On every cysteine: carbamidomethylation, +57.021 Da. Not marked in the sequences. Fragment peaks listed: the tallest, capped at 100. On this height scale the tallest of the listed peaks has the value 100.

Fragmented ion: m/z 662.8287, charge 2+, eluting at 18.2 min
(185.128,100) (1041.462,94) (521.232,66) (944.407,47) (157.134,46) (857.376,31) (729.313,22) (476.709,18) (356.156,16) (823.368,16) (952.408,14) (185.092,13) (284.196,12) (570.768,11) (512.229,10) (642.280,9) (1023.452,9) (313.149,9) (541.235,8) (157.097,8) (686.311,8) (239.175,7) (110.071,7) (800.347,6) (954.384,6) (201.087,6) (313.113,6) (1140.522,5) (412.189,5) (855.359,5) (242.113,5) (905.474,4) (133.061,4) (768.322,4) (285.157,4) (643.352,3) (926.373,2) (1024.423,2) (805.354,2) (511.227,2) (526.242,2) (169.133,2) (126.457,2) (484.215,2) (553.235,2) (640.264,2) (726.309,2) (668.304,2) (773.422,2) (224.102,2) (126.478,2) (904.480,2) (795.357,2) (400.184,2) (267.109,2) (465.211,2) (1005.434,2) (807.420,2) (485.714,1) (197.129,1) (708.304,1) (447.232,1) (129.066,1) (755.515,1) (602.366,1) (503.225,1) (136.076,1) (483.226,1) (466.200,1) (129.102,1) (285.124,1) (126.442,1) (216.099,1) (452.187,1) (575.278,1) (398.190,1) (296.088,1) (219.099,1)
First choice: AIVPSGASTGQHEA
P(correct): 99%
Calculated mass: 1323.6419 Da; Share of listed intensity explained: 78%; From protein: Enolase (SMACR_00379, A0A8S8ZQ61); Organism: Sordaria macrospora; Peptide ends: one end was not made by the enzyme
Identified fragments:
immonium H 110.071
int. GA 129.066
int. PS-CO 157.097
a2 157.134
int. VP-CO 169.133
int. PS 185.092
b2 185.128
int. VP 197.129
y2-H2O 201.087
int. SGA 216.099
y2 219.099
int. PSG-H2O 224.102
int. PSG 242.113
int. HE 267.109
b3 284.196
int. PSGA 313.149
y3 356.156
int. PSGAS 400.184
int. GQHE 452.187
y4-H2O 466.200
y4 484.215
y11-H2O²⁺ 512.229
y11²⁺ 521.232
y5 541.235
y12²⁺ 570.768
y6 642.280
y7 729.313
y8 800.347
y9 857.376
y10 944.407
y11-H2O 1023.452
y11-NH3 1024.423
y11 1041.462
y12 1140.522

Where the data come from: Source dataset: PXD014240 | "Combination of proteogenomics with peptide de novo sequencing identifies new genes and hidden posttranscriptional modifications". Sample origin: Sordaria macrospora. Recorded for this sample: strain: R19027 (wild type); genotype: wild type; genome: PRJNA391581; material: mycelium; time: 7 days; medium: BMM liquid medium; method: trypsin digestion, pH 8. Enzyme used for proteolysis: trypsin.